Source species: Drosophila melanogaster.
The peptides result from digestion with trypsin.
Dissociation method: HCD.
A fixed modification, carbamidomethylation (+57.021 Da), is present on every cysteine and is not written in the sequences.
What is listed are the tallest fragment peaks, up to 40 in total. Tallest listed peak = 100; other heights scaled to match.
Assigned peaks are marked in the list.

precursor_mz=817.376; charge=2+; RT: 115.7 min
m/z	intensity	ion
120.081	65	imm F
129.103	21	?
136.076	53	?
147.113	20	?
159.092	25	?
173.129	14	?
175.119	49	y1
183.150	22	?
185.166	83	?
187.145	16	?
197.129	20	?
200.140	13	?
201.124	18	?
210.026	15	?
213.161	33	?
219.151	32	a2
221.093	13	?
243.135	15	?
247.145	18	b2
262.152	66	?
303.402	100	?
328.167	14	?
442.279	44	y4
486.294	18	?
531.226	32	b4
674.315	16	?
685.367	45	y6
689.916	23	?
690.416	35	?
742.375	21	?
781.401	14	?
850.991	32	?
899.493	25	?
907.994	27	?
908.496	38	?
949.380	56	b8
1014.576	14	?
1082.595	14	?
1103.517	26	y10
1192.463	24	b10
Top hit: VFFDMTADNEPLGR + a sodium ion in place of a proton (+21.982 Da) (site open) (35%)